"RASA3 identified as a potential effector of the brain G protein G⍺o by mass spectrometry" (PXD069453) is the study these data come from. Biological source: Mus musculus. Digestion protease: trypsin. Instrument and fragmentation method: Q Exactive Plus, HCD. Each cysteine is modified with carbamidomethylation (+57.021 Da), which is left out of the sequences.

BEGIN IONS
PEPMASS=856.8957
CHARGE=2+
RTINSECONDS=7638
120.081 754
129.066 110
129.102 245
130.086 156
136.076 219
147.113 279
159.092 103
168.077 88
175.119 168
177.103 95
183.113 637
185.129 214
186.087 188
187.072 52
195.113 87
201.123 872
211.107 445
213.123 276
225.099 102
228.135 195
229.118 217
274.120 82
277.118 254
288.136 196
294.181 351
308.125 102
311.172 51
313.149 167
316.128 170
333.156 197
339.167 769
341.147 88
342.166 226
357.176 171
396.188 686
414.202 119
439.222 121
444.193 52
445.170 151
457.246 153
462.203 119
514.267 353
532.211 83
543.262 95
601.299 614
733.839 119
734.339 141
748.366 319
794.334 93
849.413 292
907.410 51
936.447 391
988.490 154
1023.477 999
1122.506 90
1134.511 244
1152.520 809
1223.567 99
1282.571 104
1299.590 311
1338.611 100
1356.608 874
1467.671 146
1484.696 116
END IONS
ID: EVQGFESSTFSGYFK
Confidence: 0.99
Other contenders: none in contention
Elemental formula: C79H109N17O26; Mass error: +2.3 ppm; Intensity explained: 74%; Bond coverage: 13 of 14; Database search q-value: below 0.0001; From protein: Gelsolin (Gsn, P13020); Residues: 146-160; Protein's organism: Mus musculus; Precursor neutral mass: 1711.777 Da; Order not fixed by the main ion series: E1-V2
Assigned peaks: 120.081 imm(F), 129.102 y1-18, 130.086 y1-17, 136.076 imm(Y), 147.113 y1, 186.087 int QG, 201.123 a2, 211.107 b2-18, 228.135 int VQ, 229.118 b2, 277.118 int FE, 294.181 y2, 308.125 int SGY, 333.156 int QGF, 339.167 b3-18, 357.176 b3, 396.188 b4-18, 414.202 b4, 457.246 y3, 514.267 y4, 543.262 b5-18, 601.299 y5, 733.839 y13-18^2, 734.339 y13-18^2 M+1, 748.366 y6, 849.413 y7, 936.447 y8, 1023.477 y9, 1134.511 y10-18, 1152.520 y10, 1282.571 y11-17, 1299.590 y11, 1338.611 y12-18, 1356.608 y12